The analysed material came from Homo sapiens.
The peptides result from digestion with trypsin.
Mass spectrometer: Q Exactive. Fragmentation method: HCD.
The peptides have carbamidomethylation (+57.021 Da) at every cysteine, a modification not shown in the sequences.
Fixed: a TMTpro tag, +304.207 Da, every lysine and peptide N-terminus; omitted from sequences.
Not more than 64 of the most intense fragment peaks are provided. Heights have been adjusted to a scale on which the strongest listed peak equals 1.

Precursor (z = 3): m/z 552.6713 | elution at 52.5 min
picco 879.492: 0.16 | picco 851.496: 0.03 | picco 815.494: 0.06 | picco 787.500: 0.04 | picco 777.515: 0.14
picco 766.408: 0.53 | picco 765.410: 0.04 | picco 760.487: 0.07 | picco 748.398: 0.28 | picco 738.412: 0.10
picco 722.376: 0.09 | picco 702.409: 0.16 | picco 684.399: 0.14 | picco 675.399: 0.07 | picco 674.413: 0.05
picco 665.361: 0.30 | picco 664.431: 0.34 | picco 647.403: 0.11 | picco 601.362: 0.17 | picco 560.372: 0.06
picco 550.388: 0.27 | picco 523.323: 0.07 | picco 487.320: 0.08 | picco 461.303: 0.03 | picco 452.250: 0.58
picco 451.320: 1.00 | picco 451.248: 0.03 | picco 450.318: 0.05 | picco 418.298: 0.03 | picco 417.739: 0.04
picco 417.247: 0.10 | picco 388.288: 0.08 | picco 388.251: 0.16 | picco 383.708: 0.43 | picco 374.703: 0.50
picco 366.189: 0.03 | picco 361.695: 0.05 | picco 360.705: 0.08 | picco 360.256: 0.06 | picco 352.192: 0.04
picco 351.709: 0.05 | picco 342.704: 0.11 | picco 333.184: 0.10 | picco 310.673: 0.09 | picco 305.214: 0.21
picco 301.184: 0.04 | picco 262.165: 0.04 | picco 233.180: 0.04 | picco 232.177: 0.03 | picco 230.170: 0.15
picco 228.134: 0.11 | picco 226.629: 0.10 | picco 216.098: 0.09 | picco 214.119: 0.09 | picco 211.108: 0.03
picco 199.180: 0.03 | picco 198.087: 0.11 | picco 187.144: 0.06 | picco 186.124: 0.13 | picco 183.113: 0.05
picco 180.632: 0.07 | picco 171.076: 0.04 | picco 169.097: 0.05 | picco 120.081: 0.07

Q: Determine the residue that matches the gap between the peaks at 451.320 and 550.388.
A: gap=99.068; residue=valine (V); residue mass=99.068

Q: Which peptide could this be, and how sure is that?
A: M[Oxidation]VNTLLNVK (prob. 0.99)

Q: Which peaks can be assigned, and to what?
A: y1 451.32 | b1 452.25 | b4 766.41 | y3 664.43 | b3 665.36 | b4-H2O 748.40 | y2 550.39 | cleaved tag 305.21 | b3-CH4SO 601.36 | b5 879.49 | b4-CH4SO 702.41 | y4 777.52 | internal-VN-CO 186.12 | y3-NH3 647.40 | internal-LN 228.13 | internal-NT-H2O 198.09 | a4 738.41 | internal-NT 216.10 | internal-VN 214.12 | y6-H2O++ 487.32 | y4-NH3 760.49 | a2 523.32 | b5-CH4SO 815.49 | a5 851.50

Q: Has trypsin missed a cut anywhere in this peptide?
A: No.